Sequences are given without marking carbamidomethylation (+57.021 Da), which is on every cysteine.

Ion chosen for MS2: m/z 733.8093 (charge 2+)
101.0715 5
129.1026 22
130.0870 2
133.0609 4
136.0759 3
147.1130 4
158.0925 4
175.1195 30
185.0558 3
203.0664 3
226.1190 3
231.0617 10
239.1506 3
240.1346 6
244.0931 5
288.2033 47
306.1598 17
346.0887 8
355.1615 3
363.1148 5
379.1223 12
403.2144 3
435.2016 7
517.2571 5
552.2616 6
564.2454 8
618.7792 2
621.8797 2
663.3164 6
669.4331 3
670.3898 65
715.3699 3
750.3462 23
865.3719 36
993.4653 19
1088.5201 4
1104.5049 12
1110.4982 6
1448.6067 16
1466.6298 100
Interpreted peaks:
mz,ion
175.1195,y1
306.1598,y2
435.2016,y3
564.2454,y4
663.3164,y5
750.3462,y6
865.3719,y7
993.4653,y8
618.7792,y10^2
231.0617,b2
346.0887,b3
158.0925,y1-NH3
1104.5049,y9-NH3
552.2616,y9-H2O^2
203.0664,a2
101.0715,imm. Q
Peptide call: DDDQKDSVEEMR
Confidence: 0.99
Modified residues: none
Theoretical neutral mass: 1465.5991 Da
Bonds covered: 10 of 11
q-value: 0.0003
From protein: Probable ATP-dependent RNA helicase DHX37 (DHX37, Q8IY37)
Residues: 504-515
Precursor neutral mass: 1465.604 Da

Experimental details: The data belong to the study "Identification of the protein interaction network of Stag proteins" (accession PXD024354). The sample was taken from Homo sapiens. The sample: strain: HCT116 RAD21-mAID-mClover OsTIR1; material: chromatin-bound protein immunoprecipitate. The proteins underwent trypsin digestion. The instrument was Q Exactive. Peaks come from MaxQuant's processed lists, in which most multiply charged fragments are given as 1+.